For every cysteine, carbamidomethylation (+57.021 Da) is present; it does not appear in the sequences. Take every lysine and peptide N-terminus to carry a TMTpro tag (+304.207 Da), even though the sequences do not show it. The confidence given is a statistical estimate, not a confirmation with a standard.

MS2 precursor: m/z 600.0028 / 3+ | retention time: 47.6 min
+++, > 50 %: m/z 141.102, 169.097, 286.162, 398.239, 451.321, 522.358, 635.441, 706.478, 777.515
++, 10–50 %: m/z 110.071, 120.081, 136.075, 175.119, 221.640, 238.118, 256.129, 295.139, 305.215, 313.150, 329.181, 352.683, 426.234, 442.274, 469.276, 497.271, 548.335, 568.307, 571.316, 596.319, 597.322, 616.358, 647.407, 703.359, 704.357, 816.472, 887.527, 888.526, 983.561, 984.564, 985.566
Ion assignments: 175.119 is y1, 983.561 is y9, 442.274 is b1, 221.640 is b1 2+, 571.316 is b2, 286.162 is b2 2+, 110.071 is imm H, 305.215 is whole tag
Suggested sequence: HEMLPASLIQAQR
ID confidence: fairly confident
Also possible: none close
Modified residues: only the fixed ones | Cleavages seen: 4 of 12 | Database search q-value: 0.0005 | Source protein: 6-phosphogluconate dehydrogenase, decarboxylating (PGD, P52209) | Position in protein: 435-447 | Neutral mass: 1796.987 Da | Residues the ladder does not order: M3-L4, P5-Q12

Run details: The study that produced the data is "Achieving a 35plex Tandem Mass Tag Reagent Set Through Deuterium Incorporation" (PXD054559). Sample source (organism): Homo sapiens. The sample: material: cells. Digestion: trypsin. MS2 fragmentation method: HCD.